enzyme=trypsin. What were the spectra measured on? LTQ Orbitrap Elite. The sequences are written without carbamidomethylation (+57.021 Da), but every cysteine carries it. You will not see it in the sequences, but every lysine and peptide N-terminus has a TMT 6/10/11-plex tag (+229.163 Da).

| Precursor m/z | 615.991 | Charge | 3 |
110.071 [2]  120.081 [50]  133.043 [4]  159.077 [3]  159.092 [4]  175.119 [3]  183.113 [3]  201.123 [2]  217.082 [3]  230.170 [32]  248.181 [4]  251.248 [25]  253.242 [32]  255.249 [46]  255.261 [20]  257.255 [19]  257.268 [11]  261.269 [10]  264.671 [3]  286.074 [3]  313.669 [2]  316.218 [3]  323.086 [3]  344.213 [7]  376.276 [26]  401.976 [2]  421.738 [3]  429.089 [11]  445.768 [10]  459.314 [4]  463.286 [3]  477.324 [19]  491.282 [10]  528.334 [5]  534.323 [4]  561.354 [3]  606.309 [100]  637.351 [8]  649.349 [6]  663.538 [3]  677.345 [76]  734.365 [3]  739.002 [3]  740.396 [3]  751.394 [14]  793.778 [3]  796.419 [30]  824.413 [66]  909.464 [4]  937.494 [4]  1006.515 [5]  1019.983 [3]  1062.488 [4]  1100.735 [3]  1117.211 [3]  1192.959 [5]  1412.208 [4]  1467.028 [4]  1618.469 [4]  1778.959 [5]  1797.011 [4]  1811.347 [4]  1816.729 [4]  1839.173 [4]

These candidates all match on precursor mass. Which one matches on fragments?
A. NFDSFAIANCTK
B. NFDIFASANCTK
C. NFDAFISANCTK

C

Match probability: 0.99
Fragment matches: 376.276 (y1), 477.324 (y2), 637.351 (y3), 751.394 (y4), 909.464 (y6), 344.213 (b1), 491.282 (b2), 606.309 (b3), 677.345 (b4), 824.413 (b5), 937.494 (b6), 459.314 (y2-18), 734.365 (y4-17), 1006.515 (b7-18), 316.218 (a1), 463.286 (a2), 649.349 (a4), 796.419 (a5), 159.077 (int SA), 183.113 (int IS-18), 201.123 (int IS), 120.081 (immonium F), 133.043 (immonium C(cam)), 230.170 (cleaved tag)